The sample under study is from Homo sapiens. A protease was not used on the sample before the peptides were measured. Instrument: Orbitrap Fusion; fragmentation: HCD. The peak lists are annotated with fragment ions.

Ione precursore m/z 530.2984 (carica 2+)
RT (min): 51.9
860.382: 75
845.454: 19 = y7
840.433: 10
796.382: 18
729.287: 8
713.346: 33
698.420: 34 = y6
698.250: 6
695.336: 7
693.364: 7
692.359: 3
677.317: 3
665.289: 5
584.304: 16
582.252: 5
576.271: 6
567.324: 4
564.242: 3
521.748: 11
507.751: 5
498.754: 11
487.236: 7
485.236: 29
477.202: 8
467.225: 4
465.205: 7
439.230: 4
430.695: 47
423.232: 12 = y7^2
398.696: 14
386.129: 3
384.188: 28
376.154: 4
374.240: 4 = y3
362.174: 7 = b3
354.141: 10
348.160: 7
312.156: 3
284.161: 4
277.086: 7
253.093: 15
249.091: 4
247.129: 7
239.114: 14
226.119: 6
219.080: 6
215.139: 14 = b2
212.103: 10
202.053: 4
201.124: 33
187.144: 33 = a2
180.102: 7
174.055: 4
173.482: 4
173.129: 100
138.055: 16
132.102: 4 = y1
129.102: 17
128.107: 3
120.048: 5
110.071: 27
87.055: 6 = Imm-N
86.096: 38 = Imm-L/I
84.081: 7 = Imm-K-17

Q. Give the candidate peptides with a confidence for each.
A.
1) TLM[Oxidation]PNINKL (99%)

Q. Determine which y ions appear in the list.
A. y1, y3, y6 and y7.

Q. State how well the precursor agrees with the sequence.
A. Theoretical m/z 530.2970; mass error +2.7 ppm.

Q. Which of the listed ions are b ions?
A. b2 and b3.

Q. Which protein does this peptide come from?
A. Ectonucleotide pyrophosphatase/phosphodiesterase family member 3 (ENPP3, O14638), residues 179 to 187.